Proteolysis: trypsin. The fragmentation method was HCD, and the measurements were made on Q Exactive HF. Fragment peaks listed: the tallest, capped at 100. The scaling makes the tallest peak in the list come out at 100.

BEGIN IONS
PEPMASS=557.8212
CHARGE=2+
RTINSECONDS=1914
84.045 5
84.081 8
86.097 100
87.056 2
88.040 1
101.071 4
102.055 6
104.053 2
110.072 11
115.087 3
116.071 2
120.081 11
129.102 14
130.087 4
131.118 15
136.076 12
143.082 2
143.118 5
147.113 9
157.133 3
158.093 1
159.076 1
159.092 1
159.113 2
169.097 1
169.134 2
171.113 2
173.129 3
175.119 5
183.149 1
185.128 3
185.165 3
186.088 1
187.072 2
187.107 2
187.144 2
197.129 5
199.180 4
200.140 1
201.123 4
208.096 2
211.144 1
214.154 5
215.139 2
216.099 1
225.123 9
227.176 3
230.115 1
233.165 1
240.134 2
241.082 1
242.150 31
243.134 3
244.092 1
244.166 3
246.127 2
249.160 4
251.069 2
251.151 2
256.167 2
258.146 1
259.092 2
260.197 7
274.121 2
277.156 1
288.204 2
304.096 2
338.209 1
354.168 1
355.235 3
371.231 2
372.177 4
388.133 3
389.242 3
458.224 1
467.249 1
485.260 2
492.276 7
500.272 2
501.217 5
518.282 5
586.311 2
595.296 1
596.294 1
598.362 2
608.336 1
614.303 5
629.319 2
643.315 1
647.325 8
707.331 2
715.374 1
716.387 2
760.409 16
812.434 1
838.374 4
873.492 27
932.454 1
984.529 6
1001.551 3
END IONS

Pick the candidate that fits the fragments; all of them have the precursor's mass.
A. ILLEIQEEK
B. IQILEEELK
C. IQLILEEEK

Candidate B.

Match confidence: near certain, 99%
Explained peaks:
immonium L/I 86.097
b2 242.150
y7 873.492
y6 760.409
y1-H2O 129.102
y1 147.113
b2-NH3 225.123
immonium K-NH3 84.081
y5 647.325
y8-H2O²⁺ 492.276
y2 260.197
immonium E 102.055
y8-NH3 984.529
y4 518.282
internal LEEE 501.217
immonium E-H2O 84.045
a2 214.154
immonium Q 101.071
internal LEE 372.177
internal IL-CO 199.180
y1-NH3 130.087
y8 1001.551
y3 389.242
internal LE 243.134
internal IL 227.176
internal EEE 388.133
b3 355.235
y3-H2O 371.231
internal EE 259.092
internal LE-CO 215.139
y5-H2O 629.319
internal ILEE 485.260
y4-H2O 500.272
internal LEE-H2O 354.168
internal EE-H2O 241.082
b3-NH3 338.209